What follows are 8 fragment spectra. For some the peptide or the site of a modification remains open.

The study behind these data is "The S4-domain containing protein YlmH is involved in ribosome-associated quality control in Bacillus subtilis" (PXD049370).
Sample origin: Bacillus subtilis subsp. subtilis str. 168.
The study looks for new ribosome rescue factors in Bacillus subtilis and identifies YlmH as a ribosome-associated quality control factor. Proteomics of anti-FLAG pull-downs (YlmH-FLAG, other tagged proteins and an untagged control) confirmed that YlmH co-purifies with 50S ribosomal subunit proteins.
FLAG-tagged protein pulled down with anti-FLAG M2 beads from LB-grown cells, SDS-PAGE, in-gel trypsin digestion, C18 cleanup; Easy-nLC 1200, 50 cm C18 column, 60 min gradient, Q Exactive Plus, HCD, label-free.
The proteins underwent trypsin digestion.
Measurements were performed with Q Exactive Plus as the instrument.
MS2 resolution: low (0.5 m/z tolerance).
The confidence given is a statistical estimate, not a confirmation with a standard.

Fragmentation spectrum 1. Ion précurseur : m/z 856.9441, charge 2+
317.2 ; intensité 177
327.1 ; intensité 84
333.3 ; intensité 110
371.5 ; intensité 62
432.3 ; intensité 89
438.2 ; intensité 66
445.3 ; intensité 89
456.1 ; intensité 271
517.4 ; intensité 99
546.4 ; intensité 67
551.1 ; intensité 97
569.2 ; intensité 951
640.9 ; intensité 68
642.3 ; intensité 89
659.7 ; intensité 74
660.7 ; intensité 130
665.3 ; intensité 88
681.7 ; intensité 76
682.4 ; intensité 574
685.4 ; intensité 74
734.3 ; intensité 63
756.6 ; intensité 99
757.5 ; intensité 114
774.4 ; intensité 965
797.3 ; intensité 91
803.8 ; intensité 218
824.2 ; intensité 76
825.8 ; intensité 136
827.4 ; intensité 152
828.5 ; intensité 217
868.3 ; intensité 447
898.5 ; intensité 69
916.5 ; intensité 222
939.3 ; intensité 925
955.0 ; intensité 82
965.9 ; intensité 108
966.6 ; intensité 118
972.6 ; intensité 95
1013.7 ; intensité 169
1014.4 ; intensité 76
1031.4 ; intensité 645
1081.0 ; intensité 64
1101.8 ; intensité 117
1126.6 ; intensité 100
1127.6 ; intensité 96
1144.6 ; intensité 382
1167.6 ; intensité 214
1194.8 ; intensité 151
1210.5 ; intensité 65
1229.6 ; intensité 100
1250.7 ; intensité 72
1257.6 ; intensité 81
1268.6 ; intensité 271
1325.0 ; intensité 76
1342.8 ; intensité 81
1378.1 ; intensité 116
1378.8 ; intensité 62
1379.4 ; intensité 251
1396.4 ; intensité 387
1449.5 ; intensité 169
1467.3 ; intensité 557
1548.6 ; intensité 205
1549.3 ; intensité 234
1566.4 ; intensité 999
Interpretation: [+27.9949]-LANEILDAANNTGAAVK [90%]
Modifications: formylation on the N-terminus | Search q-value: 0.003 | Residues the ladder does not order: L1-N3, G13-A14
Peak annotations:
1566.4,b16
774.4,y8
569.2,b5
939.3,b9
1031.4,y11
682.4,b6
1467.3,b15
868.3,b8
1396.4,b14
1144.6,y12
456.1,b4
1268.6,b12
1379.4,b14-17
916.5,y10
1167.6,b11
1548.6,b16-18
317.2,y3
1449.5,b15-18
827.4,y9-18
1126.6,y12-18
551.1,b5-18
797.3,b7
642.3,y7-18
445.3,y5
665.3,b6-17
327.1,b3
1257.6,y13
1014.4,y11-17
1250.7,b12-18
898.5,y10-18
546.4,y6
438.2,b4-18
1378.8,b14-18

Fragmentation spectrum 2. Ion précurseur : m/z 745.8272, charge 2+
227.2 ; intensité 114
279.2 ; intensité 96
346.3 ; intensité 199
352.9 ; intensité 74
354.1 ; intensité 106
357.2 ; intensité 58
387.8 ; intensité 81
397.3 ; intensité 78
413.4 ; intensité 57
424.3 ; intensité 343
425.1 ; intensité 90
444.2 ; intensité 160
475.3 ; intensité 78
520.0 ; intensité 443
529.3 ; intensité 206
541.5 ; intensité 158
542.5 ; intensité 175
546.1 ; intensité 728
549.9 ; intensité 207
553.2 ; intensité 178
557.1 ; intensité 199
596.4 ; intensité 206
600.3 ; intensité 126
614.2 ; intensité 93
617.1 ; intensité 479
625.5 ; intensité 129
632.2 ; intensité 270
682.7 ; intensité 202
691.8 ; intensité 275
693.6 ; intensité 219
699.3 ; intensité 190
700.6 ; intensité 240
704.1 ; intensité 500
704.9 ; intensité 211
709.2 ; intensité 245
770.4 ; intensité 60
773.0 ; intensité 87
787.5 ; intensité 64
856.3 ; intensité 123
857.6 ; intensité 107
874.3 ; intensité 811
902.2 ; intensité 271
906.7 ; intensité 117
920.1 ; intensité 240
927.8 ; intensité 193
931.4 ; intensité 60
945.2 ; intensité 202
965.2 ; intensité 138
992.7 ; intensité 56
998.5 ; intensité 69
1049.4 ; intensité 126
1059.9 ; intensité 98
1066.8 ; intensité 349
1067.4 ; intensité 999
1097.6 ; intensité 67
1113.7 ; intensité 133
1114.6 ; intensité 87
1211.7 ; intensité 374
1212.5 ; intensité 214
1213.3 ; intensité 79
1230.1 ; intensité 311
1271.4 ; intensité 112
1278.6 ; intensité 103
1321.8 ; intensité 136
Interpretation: [+27.9949]-LAM[+15.9949]DAASSEFYNK [90%]
Modifications: formylation on the N-terminus and oxidation on M3 | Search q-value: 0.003 | Residues the ladder does not order: L1-A2, M3-D4, S8-E9, N12-K13
Peak annotations:
1067.4,b10
874.3,y7
546.1,b5
704.1,b7
617.1,b6
424.3,y3
1230.1,b11
902.2,b9-18
920.1,b9
704.9,b7 M+1
945.2,y8
553.2,y4-18
1049.4,b10-18
856.3,y7-18
1278.6,y11
475.3,b4
998.5,y9-18
770.4,y6-17

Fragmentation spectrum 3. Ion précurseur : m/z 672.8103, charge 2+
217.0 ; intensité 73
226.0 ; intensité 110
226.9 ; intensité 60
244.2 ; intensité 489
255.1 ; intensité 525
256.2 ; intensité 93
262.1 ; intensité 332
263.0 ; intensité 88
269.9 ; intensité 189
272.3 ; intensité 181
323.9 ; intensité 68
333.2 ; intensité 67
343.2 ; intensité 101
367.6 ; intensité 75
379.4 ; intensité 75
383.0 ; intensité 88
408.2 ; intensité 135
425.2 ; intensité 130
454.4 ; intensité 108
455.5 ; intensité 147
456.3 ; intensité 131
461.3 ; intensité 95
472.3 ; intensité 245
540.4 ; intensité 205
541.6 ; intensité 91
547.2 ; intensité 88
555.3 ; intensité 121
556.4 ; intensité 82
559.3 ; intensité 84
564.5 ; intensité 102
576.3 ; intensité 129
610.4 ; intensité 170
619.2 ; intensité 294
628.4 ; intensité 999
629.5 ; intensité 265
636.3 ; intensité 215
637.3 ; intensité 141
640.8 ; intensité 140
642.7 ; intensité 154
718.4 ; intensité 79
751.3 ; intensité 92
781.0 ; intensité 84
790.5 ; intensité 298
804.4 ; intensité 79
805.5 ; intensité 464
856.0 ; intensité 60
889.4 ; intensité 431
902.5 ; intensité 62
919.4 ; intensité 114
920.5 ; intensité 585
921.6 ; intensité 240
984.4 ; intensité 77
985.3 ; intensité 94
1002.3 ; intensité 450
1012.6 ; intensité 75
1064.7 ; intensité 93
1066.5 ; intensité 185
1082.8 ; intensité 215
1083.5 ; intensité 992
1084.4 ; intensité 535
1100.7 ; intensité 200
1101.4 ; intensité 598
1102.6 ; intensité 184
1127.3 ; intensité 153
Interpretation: FNYDSVM[+15.9949]Q[+0.9840]VPK [99%]
Modifications: oxidation on M7 and deamidation on Q8 | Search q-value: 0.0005 | Residues the ladder does not order: F1-N2, V6-M7, P10-K11
Peak annotations:
1083.5,y9
1101.4,b9
920.5,y8
1084.4,y9 M+1
244.2,y2
805.5,y7
1002.3,b8
262.1,b2
472.3,y4
921.6,y8 M+1
1066.5,y9-17
408.2,b3-17
425.2,b3
454.4,y4-18
343.2,y3
718.4,y6
984.4,b8-18
902.5,y8-18

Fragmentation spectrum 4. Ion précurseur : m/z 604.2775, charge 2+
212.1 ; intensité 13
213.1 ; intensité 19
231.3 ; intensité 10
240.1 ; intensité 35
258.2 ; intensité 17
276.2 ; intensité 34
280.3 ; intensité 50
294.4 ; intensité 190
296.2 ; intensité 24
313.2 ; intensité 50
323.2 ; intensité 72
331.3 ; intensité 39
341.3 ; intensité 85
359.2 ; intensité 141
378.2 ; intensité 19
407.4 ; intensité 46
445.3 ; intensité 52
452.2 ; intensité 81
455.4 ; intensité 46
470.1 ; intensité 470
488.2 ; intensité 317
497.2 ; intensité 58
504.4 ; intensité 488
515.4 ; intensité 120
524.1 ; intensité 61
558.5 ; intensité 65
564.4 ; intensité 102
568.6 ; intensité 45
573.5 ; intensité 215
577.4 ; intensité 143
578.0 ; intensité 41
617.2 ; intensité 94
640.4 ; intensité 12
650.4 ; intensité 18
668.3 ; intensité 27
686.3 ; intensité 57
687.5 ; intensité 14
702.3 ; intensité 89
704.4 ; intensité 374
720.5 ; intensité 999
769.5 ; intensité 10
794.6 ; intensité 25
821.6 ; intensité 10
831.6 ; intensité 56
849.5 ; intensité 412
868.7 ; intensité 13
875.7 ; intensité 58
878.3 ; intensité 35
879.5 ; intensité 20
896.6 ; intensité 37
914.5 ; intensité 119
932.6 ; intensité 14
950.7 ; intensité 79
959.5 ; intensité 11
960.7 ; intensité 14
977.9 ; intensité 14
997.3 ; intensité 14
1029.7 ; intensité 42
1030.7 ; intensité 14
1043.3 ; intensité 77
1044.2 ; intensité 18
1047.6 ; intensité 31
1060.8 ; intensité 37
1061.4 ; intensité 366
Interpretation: [+27.9949]-DNTEESPIFK [90%]
Modifications: formylation on the N-terminus | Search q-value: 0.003 | Residues the ladder does not order: D1-N2
Peak annotations:
720.5,y6
504.4,y4
470.1,b4-18
849.5,y7
704.4,b6
1061.4,b9
488.2,b4
573.5,y5-18
294.4,y2
359.2,b3
914.5,b8
617.2,b5
341.3,b3-18
950.7,y8
686.3,b6-18
831.6,y7-18
407.4,y3
331.3,a3
896.6,b8-18
240.1,b2-18
276.2,y2-18
1047.6,y9-17
296.2,y5(2+)
687.5,b6-18 M+1

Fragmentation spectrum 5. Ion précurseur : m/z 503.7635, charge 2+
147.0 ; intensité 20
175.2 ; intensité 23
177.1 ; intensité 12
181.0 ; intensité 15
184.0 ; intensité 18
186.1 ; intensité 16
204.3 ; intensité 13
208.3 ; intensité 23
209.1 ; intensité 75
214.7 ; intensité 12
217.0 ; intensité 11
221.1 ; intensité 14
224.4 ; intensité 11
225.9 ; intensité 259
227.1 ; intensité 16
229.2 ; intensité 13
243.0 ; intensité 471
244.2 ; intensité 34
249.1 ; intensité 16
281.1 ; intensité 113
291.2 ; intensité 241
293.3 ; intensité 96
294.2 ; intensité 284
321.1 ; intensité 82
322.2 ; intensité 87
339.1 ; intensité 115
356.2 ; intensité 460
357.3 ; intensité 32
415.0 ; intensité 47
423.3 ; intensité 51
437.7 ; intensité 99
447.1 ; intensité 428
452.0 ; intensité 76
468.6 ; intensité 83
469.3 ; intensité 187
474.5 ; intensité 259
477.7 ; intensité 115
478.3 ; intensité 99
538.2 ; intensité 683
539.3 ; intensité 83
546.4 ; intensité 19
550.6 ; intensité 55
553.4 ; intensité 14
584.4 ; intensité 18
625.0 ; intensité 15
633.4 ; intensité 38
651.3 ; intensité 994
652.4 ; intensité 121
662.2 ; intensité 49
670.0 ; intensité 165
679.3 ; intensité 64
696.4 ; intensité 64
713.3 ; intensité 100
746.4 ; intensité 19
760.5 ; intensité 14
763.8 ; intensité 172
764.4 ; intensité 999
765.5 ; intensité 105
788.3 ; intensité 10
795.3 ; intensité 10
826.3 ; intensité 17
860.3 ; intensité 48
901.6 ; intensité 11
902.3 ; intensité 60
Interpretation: NQLIN[+0.9840]EFK [99%]
Modifications: deamidation on N5 | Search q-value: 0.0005 | Residues the ladder does not order: none
Peak annotations:
764.4,y6
651.3,y5
538.2,y4
243.0,b2
356.2,b3
447.1,y7(2+)
294.2,y2
469.3,b4
652.4,y5 M+1
339.1,b3-17
765.5,y6 M+1
713.3,b6
437.7,y7-18(2+)
539.3,y4 M+1
696.4,b6-17
423.3,y3
860.3,b7
633.4,y5-18
357.3,b3 M+1

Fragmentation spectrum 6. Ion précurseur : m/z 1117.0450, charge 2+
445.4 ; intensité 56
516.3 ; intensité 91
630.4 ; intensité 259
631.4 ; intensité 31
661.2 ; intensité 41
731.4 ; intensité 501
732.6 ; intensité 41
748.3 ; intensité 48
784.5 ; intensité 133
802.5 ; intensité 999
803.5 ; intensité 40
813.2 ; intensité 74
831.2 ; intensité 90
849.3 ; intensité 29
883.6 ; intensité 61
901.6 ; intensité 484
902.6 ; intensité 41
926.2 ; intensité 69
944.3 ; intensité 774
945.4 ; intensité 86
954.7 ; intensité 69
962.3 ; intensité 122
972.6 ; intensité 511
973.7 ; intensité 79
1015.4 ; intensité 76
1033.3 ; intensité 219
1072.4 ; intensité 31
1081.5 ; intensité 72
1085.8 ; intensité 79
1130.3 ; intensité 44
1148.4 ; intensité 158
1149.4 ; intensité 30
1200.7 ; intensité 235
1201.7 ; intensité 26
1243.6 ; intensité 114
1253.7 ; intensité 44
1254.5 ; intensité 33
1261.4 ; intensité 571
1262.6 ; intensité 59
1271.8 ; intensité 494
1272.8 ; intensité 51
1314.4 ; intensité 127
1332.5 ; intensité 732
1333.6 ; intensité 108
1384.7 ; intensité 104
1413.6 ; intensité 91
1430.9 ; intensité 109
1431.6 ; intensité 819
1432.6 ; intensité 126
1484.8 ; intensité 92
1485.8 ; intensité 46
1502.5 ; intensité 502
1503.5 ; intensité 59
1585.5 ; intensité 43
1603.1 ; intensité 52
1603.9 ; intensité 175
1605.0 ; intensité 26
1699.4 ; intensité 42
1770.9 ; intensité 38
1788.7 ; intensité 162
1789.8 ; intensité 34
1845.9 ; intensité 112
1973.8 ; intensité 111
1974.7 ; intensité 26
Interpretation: [+42.0106]-SGETEDSTIADIAVATNAGQIK [90%]
Modifications: acetylation on the N-terminus | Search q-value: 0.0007 | Residues the ladder does not order: S1-D6, I21-K22
Peak annotations:
802.5,y8
1431.6,b14
944.3,b9-18
1332.5,b13
1261.4,b12
972.6,y10
1502.5,b15
731.4,y7
1271.8,y13
901.6,y9
630.4,y6
1200.7,y12
1033.3,b10
1603.9,b16
1788.7,b18
1148.4,b11
784.5,y8-18
1314.4,b13-18
1432.6,b14 M+1
962.3,b9
1243.6,b12-18
1845.9,b19
1973.8,b20
1333.6,b13 M+1
1384.7,y14
1484.8,b15-18
1413.6,b14-18
516.3,y5
831.2,b8-18
945.4,b9-18 M+1
973.7,y10 M+1
1085.8,y11
1015.4,b10-18
954.7,y10-18
883.6,y9-18
1503.5,b15 M+1
1262.6,b12 M+1
445.4,y4
1272.8,y13 M+1
748.3,b7
1130.3,b11-18
1253.7,y13-18
661.2,b6
902.6,y9 M+1
732.6,y7 M+1
803.5,y8 M+1
1770.9,b18-18
1789.8,b18 M+1
1254.5,y13-18 M+1
631.4,y6 M+1
1149.4,b11 M+1
849.3,b8
1201.7,y12 M+1
1974.7,b20 M+1
1605.0,b16 M+1

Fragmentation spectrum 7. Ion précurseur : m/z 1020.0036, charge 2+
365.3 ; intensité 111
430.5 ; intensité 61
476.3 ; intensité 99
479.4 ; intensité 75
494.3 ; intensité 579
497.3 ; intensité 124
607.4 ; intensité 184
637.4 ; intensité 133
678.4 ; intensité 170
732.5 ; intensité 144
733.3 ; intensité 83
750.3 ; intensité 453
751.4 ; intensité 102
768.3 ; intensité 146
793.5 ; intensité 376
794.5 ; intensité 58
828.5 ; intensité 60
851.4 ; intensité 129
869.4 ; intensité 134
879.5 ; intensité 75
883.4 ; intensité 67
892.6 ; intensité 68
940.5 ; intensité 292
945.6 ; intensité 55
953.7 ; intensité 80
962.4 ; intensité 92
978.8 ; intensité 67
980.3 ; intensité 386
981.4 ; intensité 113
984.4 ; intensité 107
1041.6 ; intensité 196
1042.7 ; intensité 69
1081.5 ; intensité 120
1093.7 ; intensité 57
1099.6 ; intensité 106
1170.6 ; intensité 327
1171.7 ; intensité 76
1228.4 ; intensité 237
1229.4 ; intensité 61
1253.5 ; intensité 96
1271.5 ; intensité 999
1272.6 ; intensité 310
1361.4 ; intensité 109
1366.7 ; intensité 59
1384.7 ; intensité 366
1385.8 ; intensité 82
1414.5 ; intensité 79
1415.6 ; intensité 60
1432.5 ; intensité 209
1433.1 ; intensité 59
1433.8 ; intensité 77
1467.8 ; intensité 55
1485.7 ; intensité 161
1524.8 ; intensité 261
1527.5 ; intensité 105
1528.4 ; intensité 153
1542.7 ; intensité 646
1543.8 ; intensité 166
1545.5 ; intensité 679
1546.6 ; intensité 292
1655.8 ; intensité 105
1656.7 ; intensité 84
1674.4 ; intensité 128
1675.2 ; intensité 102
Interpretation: [+42.0106]-VNQIGTLTETFDAIEM[+15.9949]AK [70%]; else none of these [30%]
Peak annotations:
1271.5,y11
1545.5,b14
1542.7,y14
494.3,y4
750.3,b7-18
793.5,y7
1384.7,y12
1170.6,y10
1272.6,y11 M+1
940.5,y8
1546.6,b14 M+1
1524.8,y14-18
1432.5,b13
1041.6,y9
607.4,y5
678.4,y6
1543.8,y14 M+1
1485.7,y13
768.3,b7
869.4,b8
637.4,b6-18
851.4,b8-18
497.3,b4
1081.5,b10-18
365.3,y3
1099.6,b10
1655.8,y15
476.3,y4-18
1253.5,y11-18
1385.8,y12 M+1
1414.5,b13-18
1171.7,y10 M+1
479.4,b4-18
1042.7,y9 M+1
892.6,y16(2+)
883.4,y16-18(2+)
828.5,y15(2+)
1366.7,y12-18
794.5,y7 M+1
1467.8,y13-18

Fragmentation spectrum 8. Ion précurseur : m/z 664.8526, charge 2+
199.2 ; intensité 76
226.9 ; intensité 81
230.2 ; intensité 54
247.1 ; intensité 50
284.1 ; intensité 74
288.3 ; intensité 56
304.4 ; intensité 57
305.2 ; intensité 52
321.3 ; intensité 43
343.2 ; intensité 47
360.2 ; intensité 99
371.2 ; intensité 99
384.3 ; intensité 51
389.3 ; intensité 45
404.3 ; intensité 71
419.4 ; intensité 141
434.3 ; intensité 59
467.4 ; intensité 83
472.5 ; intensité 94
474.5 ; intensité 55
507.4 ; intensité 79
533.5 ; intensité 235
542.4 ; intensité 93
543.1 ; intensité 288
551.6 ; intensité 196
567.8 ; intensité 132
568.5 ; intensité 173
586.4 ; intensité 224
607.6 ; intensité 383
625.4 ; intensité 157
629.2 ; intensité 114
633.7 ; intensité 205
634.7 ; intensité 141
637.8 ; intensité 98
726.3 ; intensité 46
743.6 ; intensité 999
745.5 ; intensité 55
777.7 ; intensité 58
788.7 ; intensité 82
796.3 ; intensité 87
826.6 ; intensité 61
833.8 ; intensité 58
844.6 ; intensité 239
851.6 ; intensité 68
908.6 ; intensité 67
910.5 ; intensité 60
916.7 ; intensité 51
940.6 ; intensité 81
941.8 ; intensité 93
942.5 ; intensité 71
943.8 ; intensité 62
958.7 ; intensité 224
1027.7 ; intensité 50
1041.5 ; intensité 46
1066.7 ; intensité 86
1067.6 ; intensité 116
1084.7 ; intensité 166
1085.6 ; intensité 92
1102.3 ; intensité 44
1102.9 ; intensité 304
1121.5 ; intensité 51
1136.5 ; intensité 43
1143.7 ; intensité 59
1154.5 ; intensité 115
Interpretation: [+26.0157]-SLGSNTPINMIR [85%]; else none of these [15%]
Modifications: an acetaldehyde adduct on the N-terminus | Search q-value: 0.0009 | Residues the ladder does not order: S1-L2, P7-I8
Peak annotations:
743.6,y6
1102.9,y10
543.1,y10-18(2+)
844.6,y7
533.5,y4
958.7,y8
586.4,b6
1084.7,y10-18
419.4,y3
1154.5,b11
371.2,b4
1085.6,y10-18 M+1
796.3,b8
467.4,b5-18
940.6,y8-18
199.2,a2
284.1,b3
826.6,y7-18
910.5,b9
288.3,y2
1027.7,y9-18
343.2,a4
1041.5,b10